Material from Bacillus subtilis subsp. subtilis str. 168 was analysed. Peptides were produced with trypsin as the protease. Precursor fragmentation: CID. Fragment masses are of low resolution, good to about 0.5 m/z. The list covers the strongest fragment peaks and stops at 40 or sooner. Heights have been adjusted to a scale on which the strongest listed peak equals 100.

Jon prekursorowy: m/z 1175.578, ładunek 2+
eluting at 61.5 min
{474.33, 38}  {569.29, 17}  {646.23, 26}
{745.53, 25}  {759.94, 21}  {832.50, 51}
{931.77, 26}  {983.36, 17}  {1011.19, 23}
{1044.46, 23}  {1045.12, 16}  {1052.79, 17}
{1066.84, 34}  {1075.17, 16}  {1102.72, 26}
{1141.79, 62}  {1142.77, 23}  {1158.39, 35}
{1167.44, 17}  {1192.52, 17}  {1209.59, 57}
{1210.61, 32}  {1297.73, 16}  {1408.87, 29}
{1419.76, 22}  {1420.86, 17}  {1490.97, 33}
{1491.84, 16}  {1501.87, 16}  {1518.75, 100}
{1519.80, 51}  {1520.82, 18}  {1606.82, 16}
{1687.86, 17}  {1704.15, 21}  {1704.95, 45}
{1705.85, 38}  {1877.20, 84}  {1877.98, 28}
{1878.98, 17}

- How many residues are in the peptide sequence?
  Residues: 21.

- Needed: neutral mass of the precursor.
  Mass (neutral) 2349.141 Da, computed as (m/z − 1.00728) × 2.

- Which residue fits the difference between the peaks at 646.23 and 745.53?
  The residue matching the gap of 99.30 is valine (V), residue mass 99.07.

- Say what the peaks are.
  474.33  y4
646.23  y6
745.53  y7
759.94  b13 2+
832.50  y8
931.77  y9
1011.19  y18 2+
1075.17  y19 2+
1102.72  b20 2+
1141.79  y11
1142.77  y11 M+1
1192.52  b10-NH3
1209.59  b10
1210.61  b10 M+1
1297.73  y12
1408.87  y13-NH3
1419.76  b12
1420.86  b12 M+1
1501.87  b13-NH3
1518.75  b13
1519.80  b13 M+1
1687.86  b15-NH3
1704.95  b15
1705.85  b15 M+1
1877.20  b17

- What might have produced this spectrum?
  SNQGTC[Carbamidomethyl]YNQRPIVSVGDEVVK (near certain)

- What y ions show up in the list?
  y4, y6, y7, y8, y9, y11, y12, y18 and y19.

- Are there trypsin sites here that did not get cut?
  Zero missed sites.

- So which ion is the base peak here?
  The signal at m/z 1518.75 corresponds to b13, namely the first 13 residues (SNQGTCYNQRPIV), charge 1+.